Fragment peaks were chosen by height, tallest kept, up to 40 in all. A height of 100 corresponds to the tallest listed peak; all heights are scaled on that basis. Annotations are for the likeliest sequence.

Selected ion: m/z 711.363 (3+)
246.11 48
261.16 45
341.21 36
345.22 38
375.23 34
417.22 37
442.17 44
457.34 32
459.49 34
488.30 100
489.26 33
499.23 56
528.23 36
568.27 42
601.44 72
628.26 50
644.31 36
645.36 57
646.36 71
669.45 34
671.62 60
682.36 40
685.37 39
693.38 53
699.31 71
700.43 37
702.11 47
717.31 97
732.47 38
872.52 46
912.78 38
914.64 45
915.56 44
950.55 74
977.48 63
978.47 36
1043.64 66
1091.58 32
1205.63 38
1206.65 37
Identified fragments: {"375.23": "y3", "601.44": "y5", "732.47": "y6", "1091.58": "y9", "1205.63": "y10", "717.31": "y12^2+", "261.16": "b2", "699.31": "b6", "488.30": "y4 or b4", "700.43": "b6 M+1"}
Rank 1: IM(ox)VKPNEVNDDEMILLSR
Match confidence: 0.90
Share of listed intensity explained: 29%; Backbone bonds with an ion: 7 of 17; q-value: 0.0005; Measured neutral mass: 2131.067 Da; Stretches of unproven order: I1-M2, V3-N6, E7-V8, D10-E12, L16-R18

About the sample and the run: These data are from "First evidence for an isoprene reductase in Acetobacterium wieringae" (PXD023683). Recorded for this sample: organism: enrichment culture (Acetobacterium wieringae and Comamonas sp.); material: cells; medium: H2/bicarbonate minimal medium; treatment: no isoprene; time: 10 days. Proteolytic enzyme: trypsin. The instrument was Orbitrap Fusion Lumos, and the fragmentation method was HCD. MS2 resolution: low (0.5 m/z tolerance).